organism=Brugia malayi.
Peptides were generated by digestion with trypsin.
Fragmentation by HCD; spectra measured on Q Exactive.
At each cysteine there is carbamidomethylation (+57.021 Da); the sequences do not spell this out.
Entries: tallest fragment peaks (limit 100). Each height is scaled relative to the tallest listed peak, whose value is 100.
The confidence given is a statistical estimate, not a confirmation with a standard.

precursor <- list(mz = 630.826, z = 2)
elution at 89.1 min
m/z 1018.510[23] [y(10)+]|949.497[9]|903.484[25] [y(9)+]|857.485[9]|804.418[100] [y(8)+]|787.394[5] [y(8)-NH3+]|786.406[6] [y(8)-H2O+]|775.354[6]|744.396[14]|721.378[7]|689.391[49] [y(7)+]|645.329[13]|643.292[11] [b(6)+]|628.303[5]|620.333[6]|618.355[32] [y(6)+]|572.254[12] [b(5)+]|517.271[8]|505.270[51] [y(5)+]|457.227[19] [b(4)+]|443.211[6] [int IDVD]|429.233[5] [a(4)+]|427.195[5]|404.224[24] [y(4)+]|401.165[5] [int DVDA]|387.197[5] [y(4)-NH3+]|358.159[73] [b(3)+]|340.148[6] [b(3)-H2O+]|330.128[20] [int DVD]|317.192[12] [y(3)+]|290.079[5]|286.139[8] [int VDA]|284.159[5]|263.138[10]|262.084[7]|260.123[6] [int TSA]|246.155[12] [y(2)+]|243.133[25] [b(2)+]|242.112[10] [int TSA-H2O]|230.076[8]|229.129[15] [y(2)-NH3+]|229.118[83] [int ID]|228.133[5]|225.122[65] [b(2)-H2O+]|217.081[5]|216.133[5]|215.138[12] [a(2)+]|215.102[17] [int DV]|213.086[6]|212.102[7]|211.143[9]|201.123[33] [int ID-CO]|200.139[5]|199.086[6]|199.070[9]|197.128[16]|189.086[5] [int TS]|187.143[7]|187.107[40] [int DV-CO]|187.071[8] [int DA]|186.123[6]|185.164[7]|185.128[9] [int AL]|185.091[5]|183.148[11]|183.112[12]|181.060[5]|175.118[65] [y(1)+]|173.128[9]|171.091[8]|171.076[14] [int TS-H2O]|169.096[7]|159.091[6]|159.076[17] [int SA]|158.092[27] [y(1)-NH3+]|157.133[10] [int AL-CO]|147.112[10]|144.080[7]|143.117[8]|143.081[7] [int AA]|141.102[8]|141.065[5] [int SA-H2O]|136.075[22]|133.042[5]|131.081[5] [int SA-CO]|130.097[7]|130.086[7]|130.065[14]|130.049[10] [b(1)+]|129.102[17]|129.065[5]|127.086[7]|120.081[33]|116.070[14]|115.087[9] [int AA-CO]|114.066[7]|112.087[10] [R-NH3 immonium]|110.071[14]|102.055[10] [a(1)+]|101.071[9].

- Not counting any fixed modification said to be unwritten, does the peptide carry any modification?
  Yes. On the peptide: acetylation on the N-terminus.

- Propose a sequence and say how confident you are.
  [Acetyl]-SIDVDALTSAAR [99%]

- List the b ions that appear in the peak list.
  b1, b2, b3, b4, b5 and b6.